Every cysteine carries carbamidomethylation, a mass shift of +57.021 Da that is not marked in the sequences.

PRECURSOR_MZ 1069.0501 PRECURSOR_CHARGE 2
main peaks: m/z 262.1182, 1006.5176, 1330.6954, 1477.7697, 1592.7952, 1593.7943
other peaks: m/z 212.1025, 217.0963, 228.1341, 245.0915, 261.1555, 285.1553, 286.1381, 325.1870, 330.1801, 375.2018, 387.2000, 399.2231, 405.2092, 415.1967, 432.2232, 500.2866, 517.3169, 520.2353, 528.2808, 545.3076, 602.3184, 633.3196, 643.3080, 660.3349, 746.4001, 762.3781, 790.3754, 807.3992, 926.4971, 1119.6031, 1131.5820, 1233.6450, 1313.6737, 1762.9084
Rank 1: FNLGLDFPNLPYLLDGSNK, 0.99
Formula: C100H149N23O29; Error: -1.6 ppm; Share of listed intensity explained: 94%; Bond coverage: 14 of 18; Neutral mass: 2136.086 Da
Fragment annotation:
261.16 → y(2)
405.21 → y(4)
520.24 → y(5)
633.32 → y(6)
746.40 → y(7)
1006.52 → y(9)
1119.60 → y(10)
1233.65 → y(11)
1330.70 → y(12)
1477.77 → y(13)
1592.80 → y(14)
1762.91 → y(16)
262.12 → b(2)
375.20 → b(3)
432.22 → b(4)
545.31 → b(5)
660.33 → b(6)
807.40 → b(7)
1131.58 → b(10)
330.18 → y(3)-18
387.20 → y(4)-18
1313.67 → y(12)-17
245.09 → b(2)-17
415.20 → b(4)-17
528.28 → b(5)-17
643.31 → b(6)-17
790.38 → b(7)-17
212.10 → PN internal
228.13 → NL internal
285.16 → NLG internal
286.14 → GLD internal
325.19 → PNL internal
399.22 → LGLD internal
602.32 → PYLLD internal
1593.79 → y(14) iso1

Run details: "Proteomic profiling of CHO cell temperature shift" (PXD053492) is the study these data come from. The sample material stems from Cricetulus griseus. Protein digestion was performed with trypsin. Instrument: Orbitrap Eclipse; fragmentation: HCD.